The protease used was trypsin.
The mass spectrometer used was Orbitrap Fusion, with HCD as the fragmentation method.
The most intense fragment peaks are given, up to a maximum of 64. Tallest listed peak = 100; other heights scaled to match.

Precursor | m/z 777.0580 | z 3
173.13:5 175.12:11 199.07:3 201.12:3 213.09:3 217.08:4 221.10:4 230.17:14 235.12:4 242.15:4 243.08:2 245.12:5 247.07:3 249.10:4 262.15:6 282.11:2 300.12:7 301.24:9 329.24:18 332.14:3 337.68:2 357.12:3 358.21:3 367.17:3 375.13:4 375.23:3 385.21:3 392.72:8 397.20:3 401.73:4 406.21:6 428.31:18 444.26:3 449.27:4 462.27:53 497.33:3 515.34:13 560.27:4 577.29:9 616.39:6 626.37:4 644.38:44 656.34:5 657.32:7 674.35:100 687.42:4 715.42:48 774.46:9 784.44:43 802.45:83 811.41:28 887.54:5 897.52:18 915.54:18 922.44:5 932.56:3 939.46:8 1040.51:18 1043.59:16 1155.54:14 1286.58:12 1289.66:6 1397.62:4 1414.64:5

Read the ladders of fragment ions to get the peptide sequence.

Precursor m/z 777.0580, charge 3+, neutral mass 2328.152 Da.

y series, C-terminal residue first, counted from water plus a proton (19.018):
y1 175.12: +156.10 = R
y2 262.15: +87.03 = S
y3 375.23: +113.08 = L/I
y4 462.27: +87.04 = S
y5 577.29: +115.02 = D
y6 674.35: +97.06 = P
y7 811.41: +137.06 = H
y8 939.46: +128.05 = Q
y9 1040.51: +101.05 = T
y10 1155.54: +115.03 = D
y11 1286.58: +131.04 = M
y12 1414.64: +128.06 = Q
From the last y ion to the intact peptide (MH+): 914.52 = an unassigned stretch

b ions in order from the N-terminus, measured from a proton (1.007):
b1 329.24: +328.23 = V with the terminal +229.16
b2 428.31: +99.07 = V
b3 515.34: +87.03 = S
b4 644.38: +129.04 = E
b5 715.42: +71.04 = A
b6 802.45: +87.03 = S
b7 915.54: +113.09 = L/I
b8 1043.59: +128.05 = Q
b10 1289.66: +246.07 = possibly D + M (order not shown)

The assignment is [TMT6plex]-VVSEASIQMDTQHPDSISR, and calculation gives its mass as 2328.158 Da. These steps cannot tell L from I.

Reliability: very strong, 99%
Assigned peaks:
175.12 → y1
262.15 → y2
375.23 → y3
462.27 → y4
577.29 → y5
674.35 → y6
337.68 → y6^2
811.41 → y7
406.21 → y7^2
939.46 → y8
1040.51 → y9
1155.54 → y10
1286.58 → y11
1414.64 → y12
329.24 → b1
428.31 → b2
515.34 → b3
644.38 → b4
715.42 → b5
802.45 → b6
915.54 → b7
1043.59 → b8
1289.66 → b10
245.12 → y2-NH3
358.21 → y3-NH3
444.26 → y4-H2O
560.27 → y5-NH3
656.34 → y6-H2O
657.32 → y6-NH3
397.20 → y7-H2O^2
922.44 → y8-NH3
1397.62 → y12-NH3
497.33 → b3-H2O
626.37 → b4-H2O
784.44 → b6-H2O
897.52 → b7-H2O
301.24 → a1
616.39 → a4
687.42 → a5
774.46 → a6
887.54 → a7
173.13 → int(SI-CO)
199.07 → int(SE-H2O)
201.12 → int(SI)
213.09 → int(PD)
217.08 → int(SE)
235.12 → int(HP)
242.15 → int(IQ)
247.07 → int(MD)
282.11 → int(PDS-H2O)
300.12 → int(PDS)
367.17 → int(TQH)
375.13 → int(QMD)
230.17 → cleaved tag